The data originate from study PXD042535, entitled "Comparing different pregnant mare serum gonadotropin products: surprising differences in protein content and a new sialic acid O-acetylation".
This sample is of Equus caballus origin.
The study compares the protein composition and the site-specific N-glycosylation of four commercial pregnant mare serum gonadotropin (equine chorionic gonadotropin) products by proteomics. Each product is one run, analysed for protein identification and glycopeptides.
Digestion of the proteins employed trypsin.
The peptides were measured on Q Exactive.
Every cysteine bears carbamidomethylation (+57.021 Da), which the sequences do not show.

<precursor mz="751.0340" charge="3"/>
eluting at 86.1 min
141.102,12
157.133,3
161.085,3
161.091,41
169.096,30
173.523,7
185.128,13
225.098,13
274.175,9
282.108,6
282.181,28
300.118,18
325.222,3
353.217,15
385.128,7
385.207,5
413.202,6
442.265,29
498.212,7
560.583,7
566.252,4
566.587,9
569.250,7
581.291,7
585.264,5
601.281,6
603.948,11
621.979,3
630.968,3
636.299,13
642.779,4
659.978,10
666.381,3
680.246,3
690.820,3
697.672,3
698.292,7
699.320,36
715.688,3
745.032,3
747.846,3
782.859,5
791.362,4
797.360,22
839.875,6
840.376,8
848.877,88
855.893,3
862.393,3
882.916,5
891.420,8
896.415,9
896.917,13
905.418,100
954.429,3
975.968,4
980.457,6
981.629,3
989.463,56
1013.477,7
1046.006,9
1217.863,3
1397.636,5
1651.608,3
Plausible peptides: {"SHCIAEVKEDDLPSDLPALAA": "99%"}
PTMs: only the fixed ones
Calculated mass: 2250.0838 Da
Matched intensity: 82%
Species: Equus caballus
Neutral mass: 2250.080 Da
Cleavage: one end was not made by the enzyme
Order not shown by the fragments: S1-H2, K8-D10, P17-A18
Annotated peaks: 141.102 -> int. PA-CO; 157.133 -> int. IA-CO; 161.091 -> y2; 169.096 -> int. PA; 185.128 -> int. IA; 225.098 -> b2; 274.175 -> y3; 282.108 -> int. PSD-H2O; 282.181 -> int. LPA; 300.118 -> int. PSD; 353.217 -> int. PALA; 385.128 -> b3; 413.202 -> int. DLPS; 442.265 -> y5; 498.212 -> b4; 569.250 -> b5; 581.291 -> int. PSDLPA; 585.264 -> b10²⁺; 642.779 -> b11²⁺; 698.292 -> b6; 699.320 -> b12²⁺; 745.032 -> prec-H2O³⁺; 747.846 -> b13²⁺; 791.362 -> b14²⁺; 797.360 -> b7; 839.875 -> b15-H2O²⁺; 840.376 -> b15-H2O²⁺ 13C; 848.877 -> b15²⁺; 896.415 -> b16-H2O²⁺; 896.917 -> b16-H2O²⁺ 13C; 905.418 -> b16²⁺; 980.457 -> b18-H2O²⁺; 989.463 -> b18²⁺; 1046.006 -> b19²⁺; 1397.636 -> b12